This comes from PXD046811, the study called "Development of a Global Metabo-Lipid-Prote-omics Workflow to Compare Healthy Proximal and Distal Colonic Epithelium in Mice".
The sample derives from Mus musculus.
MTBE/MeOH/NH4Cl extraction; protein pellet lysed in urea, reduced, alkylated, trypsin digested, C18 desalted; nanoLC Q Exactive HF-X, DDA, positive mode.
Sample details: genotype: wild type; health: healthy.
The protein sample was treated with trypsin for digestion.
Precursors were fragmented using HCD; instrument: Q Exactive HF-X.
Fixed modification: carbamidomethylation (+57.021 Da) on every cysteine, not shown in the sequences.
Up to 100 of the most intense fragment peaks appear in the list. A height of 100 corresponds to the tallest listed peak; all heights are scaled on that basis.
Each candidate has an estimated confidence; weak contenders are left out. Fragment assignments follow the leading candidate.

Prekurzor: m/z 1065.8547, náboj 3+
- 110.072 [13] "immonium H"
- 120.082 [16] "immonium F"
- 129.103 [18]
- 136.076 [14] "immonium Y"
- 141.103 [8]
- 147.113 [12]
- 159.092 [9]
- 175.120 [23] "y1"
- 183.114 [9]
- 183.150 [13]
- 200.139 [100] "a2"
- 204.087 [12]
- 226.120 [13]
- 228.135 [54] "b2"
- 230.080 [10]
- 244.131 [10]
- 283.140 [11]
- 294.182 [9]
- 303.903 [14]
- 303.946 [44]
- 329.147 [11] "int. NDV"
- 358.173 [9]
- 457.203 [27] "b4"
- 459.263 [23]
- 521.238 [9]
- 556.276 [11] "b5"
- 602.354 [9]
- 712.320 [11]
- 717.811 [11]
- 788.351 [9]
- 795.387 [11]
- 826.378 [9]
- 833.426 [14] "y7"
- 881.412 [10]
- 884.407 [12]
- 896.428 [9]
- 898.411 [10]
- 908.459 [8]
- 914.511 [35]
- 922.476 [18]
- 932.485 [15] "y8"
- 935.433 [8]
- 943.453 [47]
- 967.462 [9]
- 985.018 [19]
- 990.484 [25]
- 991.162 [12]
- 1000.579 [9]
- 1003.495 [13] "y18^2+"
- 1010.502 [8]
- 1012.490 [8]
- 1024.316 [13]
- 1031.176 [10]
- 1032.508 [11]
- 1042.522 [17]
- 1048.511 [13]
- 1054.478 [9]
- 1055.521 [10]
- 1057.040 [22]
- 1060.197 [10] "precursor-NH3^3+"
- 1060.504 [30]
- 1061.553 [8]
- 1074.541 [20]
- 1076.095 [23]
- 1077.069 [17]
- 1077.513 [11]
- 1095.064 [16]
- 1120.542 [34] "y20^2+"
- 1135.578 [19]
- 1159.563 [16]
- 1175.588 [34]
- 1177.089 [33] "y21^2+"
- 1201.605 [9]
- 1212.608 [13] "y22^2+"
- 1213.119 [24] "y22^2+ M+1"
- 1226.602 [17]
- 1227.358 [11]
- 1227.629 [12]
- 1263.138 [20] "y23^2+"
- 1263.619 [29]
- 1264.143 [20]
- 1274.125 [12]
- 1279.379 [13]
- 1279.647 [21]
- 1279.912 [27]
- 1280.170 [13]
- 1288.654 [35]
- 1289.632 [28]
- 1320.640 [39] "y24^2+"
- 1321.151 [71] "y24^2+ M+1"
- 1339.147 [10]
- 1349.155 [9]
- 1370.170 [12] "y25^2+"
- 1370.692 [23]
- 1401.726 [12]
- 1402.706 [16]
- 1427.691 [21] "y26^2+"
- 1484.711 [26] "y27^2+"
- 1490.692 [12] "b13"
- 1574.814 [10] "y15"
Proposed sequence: NINDVDTALSFYHMAGASLDKVTMQQVAR, 99%
Modified residues: none | Formula: C137H219N39O45S2 | Monoisotopic mass: 3194.5489 Da | Intensity explained: 36% | Cleavages seen: 14 of 28 | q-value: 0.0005 | Protein: Calcium uptake protein 1, mitochondrial (Micu1, Q8VCX5) | Position in protein: 375-403 | Species: Mus musculus | Measured neutral mass: 3194.542 Da